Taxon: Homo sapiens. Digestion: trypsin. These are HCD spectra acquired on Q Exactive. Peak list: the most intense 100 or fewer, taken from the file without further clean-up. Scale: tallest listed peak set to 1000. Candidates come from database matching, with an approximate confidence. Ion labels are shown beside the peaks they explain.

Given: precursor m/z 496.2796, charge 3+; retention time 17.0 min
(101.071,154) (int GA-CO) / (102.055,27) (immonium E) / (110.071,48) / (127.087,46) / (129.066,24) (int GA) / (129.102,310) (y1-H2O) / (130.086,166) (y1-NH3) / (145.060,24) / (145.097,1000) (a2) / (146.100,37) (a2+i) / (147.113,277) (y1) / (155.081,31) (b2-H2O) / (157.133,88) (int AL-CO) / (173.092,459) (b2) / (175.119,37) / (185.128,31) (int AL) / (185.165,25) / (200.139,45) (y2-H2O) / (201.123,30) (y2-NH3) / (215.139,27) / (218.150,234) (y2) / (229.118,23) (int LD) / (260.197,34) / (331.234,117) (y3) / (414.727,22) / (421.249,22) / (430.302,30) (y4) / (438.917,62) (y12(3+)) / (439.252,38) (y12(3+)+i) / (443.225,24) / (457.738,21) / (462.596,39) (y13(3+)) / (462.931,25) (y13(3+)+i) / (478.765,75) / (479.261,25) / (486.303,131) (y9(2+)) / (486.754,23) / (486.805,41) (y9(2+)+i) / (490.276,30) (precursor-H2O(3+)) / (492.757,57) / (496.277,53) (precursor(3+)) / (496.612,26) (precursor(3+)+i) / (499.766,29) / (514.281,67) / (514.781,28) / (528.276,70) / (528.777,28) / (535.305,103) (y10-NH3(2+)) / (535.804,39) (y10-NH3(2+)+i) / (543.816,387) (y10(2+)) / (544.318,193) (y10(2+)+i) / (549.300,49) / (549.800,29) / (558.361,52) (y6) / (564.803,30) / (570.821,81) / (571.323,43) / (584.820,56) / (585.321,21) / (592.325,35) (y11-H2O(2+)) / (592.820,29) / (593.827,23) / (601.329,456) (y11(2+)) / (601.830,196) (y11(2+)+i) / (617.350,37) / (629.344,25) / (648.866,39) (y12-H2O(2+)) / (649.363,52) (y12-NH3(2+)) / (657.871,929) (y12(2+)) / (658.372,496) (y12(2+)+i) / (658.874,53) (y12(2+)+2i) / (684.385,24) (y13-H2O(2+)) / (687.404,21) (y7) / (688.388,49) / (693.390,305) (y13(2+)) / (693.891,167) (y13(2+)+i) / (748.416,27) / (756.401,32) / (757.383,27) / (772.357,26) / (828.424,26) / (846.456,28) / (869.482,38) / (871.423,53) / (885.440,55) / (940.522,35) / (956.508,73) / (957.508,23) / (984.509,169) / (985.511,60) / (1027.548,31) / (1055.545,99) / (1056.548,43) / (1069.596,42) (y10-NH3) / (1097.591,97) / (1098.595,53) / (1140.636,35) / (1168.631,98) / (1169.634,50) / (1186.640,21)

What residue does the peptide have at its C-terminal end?
That is lysine (K).

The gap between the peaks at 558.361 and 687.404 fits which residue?
The difference is 129.043, which corresponds to glutamate (E), residue mass 129.043.

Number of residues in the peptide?
Residue count: 14.

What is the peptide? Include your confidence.
TALDDRKEGAVLAK (0.99)